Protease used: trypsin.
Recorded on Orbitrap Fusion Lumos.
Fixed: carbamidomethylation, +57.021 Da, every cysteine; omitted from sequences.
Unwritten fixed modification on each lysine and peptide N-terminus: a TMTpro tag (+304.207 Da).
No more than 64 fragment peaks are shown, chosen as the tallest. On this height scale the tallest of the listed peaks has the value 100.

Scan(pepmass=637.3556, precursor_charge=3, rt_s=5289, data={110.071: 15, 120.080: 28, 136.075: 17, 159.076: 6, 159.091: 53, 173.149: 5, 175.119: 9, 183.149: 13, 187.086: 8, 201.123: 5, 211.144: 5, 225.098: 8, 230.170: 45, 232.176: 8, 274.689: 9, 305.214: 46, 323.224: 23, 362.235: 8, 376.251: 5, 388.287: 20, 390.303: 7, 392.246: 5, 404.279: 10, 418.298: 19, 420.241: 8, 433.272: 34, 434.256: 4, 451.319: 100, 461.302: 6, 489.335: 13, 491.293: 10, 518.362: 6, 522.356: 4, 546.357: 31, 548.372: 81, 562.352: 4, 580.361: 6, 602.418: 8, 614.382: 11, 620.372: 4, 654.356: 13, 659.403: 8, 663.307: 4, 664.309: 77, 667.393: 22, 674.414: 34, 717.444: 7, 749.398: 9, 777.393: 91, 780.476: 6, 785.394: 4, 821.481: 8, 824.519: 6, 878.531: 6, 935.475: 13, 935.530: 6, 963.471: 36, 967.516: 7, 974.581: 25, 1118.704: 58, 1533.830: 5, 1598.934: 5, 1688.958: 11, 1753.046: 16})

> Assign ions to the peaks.
159.091  imm W
274.689  y2++
305.214  whole tag
392.246  a1+
420.241  b1+
451.319  y1+
548.372  y2+
659.403  y3-NH3+
664.309  b3+
749.398  a4+
777.393  b4+
935.475  a5+
963.471  b5+

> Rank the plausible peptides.
DEDLWISAQPK
Certainty: confident, 99%